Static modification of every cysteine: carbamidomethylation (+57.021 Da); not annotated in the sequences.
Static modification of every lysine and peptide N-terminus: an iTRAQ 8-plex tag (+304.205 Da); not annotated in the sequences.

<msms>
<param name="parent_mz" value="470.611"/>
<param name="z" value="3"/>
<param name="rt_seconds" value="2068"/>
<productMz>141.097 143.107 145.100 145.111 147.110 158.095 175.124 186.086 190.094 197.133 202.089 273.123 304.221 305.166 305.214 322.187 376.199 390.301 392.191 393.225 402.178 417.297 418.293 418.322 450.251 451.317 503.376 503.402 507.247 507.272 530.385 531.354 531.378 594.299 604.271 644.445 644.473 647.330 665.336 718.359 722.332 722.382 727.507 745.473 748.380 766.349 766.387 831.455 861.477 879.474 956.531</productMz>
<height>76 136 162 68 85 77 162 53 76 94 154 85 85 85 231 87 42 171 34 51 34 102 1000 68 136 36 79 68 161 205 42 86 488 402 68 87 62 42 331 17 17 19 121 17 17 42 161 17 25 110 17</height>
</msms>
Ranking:
* IILTASGGAFR (99%)
PTMs: only the fixed ones
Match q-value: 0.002
Precursor neutral mass: 1408.811 Da
Stretches of unproven order: F10-R11
Peak assignments:
y2+: 322.187
y3+: 393.225
y4+: 450.251
y5+: 507.272
y6+: 594.299
y7+: 665.336
y8+: 766.387
y9+: 879.474
b1+: 418.293
b2+: 531.378
b3+: 644.473
y1-NH3+: 158.095
y2-NH3+: 305.166
y3-NH3+: 376.199
y7-H2O+: 647.330
y8-H2O+: 748.380
b4-H2O+: 727.507
a1+: 390.301
a2+: 503.376
int GGA: 186.086
cleaved tag: 305.214

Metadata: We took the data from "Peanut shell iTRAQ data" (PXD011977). Taxon: Arachis hypogaea. Sample details: run type: fraction series; material: shell; extract: high-pH reversed-phase peptide fraction; itraq channels: mixed treatment conditions. Cleaved with trypsin. Measurements were performed with TripleTOF 5600 as the instrument.